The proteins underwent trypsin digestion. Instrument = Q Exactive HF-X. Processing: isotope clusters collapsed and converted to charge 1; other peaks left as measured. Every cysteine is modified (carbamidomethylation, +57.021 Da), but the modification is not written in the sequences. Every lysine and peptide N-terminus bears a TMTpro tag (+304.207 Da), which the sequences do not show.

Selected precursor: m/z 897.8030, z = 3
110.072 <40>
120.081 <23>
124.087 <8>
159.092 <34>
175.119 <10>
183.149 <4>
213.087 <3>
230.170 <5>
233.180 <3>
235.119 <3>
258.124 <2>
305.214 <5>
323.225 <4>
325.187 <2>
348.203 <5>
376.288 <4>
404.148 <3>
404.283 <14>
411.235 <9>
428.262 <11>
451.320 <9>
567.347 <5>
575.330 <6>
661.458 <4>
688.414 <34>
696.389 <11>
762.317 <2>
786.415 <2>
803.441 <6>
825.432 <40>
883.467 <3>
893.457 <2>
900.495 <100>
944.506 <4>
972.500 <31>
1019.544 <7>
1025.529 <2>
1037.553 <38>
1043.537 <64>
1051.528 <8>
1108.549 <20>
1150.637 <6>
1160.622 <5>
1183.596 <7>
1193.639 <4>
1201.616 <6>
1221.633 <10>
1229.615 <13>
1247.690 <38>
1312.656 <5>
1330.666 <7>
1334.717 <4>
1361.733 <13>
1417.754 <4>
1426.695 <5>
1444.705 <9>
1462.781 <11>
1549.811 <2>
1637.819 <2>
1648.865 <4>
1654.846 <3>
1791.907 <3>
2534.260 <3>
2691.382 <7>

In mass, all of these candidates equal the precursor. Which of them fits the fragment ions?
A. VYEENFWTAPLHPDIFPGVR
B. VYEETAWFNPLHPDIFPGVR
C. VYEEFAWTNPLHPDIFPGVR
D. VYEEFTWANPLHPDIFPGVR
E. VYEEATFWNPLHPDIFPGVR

C, i.e. VYEEFAWTNPLHPDIFPGVR.

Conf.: 99%
Marked peaks: imm. H 110.072, imm. F 120.081, imm. W 159.092, y1 175.119, int(PD) 213.087, int(HP) 235.119, int(AW) 258.124, whole tag 305.214, int(NPL) 325.187, int(PLH) 348.203, a1 376.288, b1 404.283, y4-NH3 411.235, y4 428.262, b2 567.347, y5 575.330, y6 688.414, b3 696.389, y7-NH3 786.415, y7 803.441, b4 825.432, y8-NH3 883.467, y8 900.495, a5 944.506, b5 972.500, y9-H2O 1019.544, b6-H2O 1025.529, y9 1037.553, b6 1043.537, y10 1150.637, a7 1201.616, b7 1229.615, y11 1247.690, b8-H2O 1312.656, b8 1330.666, y12 1361.733, b9-H2O 1426.695, b9 1444.705, y13 1462.781, b11-NH3 1637.819, y14 1648.865, b11 1654.846, b12 1791.907, precursor 2691.382